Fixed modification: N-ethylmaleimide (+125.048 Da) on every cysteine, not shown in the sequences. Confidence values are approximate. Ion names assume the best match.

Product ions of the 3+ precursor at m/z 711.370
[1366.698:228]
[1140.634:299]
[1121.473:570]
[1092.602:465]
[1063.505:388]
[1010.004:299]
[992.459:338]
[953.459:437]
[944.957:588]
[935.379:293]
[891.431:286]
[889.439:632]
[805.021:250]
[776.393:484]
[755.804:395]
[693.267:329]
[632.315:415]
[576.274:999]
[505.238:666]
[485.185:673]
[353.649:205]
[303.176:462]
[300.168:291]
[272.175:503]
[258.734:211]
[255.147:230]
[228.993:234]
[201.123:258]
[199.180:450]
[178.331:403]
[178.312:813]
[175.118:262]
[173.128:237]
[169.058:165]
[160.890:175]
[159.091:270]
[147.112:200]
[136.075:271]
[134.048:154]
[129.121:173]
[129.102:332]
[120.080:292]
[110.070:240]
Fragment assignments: H immonium = 110.070, Y immonium = 136.075, int. SI-CO = 173.128, y1 = 175.118, a2 = 199.180, int. SI = 201.123, y2 = 303.176, y4 = 505.238, y5 = 576.274, y7 = 776.393, y16^2+ = 889.439, y8 = 891.431, y17-NH3^2+ = 944.957, y17^2+ = 953.459, y9 = 992.459, y18^2+ = 1010.004, y10 = 1063.505, b10 = 1140.634
Sequences that fit: {"ILQSITHYIATDSLASDQR": "confident"}
Modifications: none | Formula: C92H150N26O32 | Monoisotopic mass: 2131.0909 Da | Bonds covered: 11 of 18 | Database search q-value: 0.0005 | Protein match: Exportin-T (FGENESH: predicted gene_15.149, A0A0K3CQM6) | Neutral mass: 2131.088 Da | Specificity: one end was not made by the enzyme

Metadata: The study covers Yarrowia lipolytica and Rhodotorula toruloides. The protease here was trypsin. Peptide fragmentation: HCD.